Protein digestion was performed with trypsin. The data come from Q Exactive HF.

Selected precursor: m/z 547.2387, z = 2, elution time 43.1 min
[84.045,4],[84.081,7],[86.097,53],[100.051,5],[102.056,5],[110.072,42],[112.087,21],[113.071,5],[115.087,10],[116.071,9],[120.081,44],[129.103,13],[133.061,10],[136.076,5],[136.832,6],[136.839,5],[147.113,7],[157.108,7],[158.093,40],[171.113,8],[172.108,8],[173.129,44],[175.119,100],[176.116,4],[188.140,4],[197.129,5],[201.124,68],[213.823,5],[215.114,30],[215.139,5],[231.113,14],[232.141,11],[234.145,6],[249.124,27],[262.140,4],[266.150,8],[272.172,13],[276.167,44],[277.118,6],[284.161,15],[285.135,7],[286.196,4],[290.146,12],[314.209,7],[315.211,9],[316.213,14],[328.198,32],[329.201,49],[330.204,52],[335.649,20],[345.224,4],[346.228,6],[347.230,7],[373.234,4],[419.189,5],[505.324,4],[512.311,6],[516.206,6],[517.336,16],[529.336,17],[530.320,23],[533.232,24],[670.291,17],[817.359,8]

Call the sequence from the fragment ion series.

A precursor at m/z 547.2387 with charge 2+ means a neutral mass of 1092.463 Da.

Reading the y ions from the C-terminus, with water plus a proton (19.018) as the start:
y1 175.119: +156.101 = R
y2 290.146: +115.027 = D
y3 419.189: +129.043 = E
y4 533.232: +114.043 = N
y5 670.291: +137.059 = H
y6 817.359: +147.068 = F
Taking the last y ion from MH+ leaves 276.11 = a gap that may be E + F (this step gives no order)

These singly charged ions give only part of the sequence: <gap 276.11>FHNEDR.

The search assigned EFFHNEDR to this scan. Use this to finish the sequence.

EF accounts for the 276.11 gap (calc. 276.111).
The whole peptide comes to 1092.462 Da, against 1092.463 measured.

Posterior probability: 0.99
Identified fragments: 175.119 y1 | 290.146 y2 | 419.189 y3 | 533.232 y4 | 670.291 y5 | 335.649 y5^2+ | 817.359 y6 | 277.118 b2 | 157.108 y1-18 | 158.093 y1-17 | 516.206 y4-17 | 102.056 a1 | 249.124 a2 | 84.045 imm E-18 | 110.072 imm H | 112.087 imm R-17 | 120.081 imm F